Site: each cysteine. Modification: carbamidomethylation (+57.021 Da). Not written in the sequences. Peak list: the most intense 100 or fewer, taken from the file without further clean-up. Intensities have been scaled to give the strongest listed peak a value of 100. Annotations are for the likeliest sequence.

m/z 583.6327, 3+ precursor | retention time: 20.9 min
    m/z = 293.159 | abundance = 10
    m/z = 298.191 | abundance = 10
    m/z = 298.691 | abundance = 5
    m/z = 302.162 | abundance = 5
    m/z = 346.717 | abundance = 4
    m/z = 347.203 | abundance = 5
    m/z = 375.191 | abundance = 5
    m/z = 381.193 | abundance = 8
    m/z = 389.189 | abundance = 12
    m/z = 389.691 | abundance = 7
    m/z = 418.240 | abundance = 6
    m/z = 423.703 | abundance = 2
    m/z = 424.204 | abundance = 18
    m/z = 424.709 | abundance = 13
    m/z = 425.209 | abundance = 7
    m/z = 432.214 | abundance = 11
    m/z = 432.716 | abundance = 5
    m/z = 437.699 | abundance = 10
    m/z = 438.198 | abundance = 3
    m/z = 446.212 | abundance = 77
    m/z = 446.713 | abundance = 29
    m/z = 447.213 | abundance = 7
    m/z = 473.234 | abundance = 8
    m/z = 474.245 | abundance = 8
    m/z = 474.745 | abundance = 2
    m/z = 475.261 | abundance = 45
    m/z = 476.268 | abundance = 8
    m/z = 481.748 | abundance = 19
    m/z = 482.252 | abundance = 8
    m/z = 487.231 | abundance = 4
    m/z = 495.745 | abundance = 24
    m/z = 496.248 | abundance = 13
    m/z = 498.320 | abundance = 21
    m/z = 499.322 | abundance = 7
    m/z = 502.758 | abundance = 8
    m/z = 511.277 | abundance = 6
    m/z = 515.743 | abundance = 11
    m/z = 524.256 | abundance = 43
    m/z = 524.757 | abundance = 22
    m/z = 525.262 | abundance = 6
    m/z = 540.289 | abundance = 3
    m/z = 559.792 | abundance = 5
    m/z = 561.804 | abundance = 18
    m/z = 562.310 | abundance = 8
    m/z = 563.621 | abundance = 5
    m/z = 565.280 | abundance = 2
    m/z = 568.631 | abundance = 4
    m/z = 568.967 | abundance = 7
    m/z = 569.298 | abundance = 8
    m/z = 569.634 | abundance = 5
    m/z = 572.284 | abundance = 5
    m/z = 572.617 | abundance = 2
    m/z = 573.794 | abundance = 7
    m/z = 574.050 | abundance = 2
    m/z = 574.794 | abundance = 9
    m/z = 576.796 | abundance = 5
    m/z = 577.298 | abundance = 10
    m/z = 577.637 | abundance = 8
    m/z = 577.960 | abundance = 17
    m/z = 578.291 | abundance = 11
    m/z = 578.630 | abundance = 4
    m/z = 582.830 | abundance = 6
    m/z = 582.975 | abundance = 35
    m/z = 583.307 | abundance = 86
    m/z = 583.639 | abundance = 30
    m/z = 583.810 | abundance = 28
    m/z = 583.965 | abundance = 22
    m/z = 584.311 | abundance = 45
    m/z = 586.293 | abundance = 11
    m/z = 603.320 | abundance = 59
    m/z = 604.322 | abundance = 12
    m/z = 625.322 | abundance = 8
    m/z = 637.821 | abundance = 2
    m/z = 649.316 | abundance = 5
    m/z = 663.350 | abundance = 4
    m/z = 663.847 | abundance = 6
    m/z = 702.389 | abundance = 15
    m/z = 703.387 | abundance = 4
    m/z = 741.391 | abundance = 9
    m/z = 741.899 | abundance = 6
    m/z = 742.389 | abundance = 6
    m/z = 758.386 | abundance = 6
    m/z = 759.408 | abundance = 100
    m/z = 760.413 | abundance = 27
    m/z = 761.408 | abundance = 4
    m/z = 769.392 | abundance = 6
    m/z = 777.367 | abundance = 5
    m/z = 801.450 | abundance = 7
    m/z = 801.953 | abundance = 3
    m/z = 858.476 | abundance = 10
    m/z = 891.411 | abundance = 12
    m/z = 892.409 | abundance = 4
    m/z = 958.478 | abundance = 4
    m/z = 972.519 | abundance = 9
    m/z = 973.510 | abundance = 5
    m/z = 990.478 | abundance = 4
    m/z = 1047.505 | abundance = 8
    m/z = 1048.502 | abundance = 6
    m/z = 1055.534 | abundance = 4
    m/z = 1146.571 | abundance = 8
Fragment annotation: 347.203 y3 +ATR, 418.240 y4 +A, 475.261 y5 +G, 603.320 y6 +Q, 302.162 y6++, 702.389 y7 +V, 759.408 y8 +G, 858.476 y9 +V, 972.519 y10 +N, 663.350 y13++ +PQQ, 741.391 y14++ +R, 540.289 y15+++ +H, 424.204 b3 +[Carbamyl]-SHR, 649.316 b5 +PQ, 777.367 b6 +Q, 389.189 b6++, 891.411 b7 +N, 446.212 b7++, 990.478 b8 +V, 495.745 b8++, 1047.505 b9 +G, 524.256 b9++, 1146.571 b10 +V, 573.794 b10++, 637.821 b11++ +Q, 586.293 y6-NH3, 293.159 y6-H2O++, 437.699 b7-NH3++, 487.231 b8-NH3++, 515.743 b9-NH3++, 565.280 b10-NH3++, 577.960 precursor-NH3+++, 389.691 b6++ isotope, 425.209 b3 isotope, 438.198 b7-NH3++ isotope, 446.713 b7++ isotope, 447.213 b7++ 2nd isotope, 476.268 y5 isotope, 496.248 b8++ isotope, 524.757 b9++ isotope, 525.262 b9++ 2nd isotope, 578.291 precursor-NH3+++ isotope, 578.630 precursor-NH3+++ 2nd isotope, 604.322 y6 isotope, 663.847 y13++ isotope, 703.387 y7 isotope, 741.899 y14++ isotope, 760.413 y8 isotope, 892.409 b7 isotope, 1048.502 b9 isotope
Matches:
1. [Carbamyl]-SHRPQQNVGVQGAATR, 99%
PTMs: carbamylation on the N-terminus
Calculated monoisotopic mass: 1747.8826 Da
Explained intensity: 57%
Backbone bonds with an ion: 12 of 15
Protein match: Zinc finger protein 217 (ZNF217, O75362)
Location: 820-835
Organism: Homo sapiens

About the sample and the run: Sample origin: Homo sapiens. The sample: strain: BT-474; material: cultured breast cancer cells; extract: full proteome, hydrophilic strong anion exchange fractionation; fraction: 1. The proteins had been digested by trypsin. Precursor fragmentation: HCD.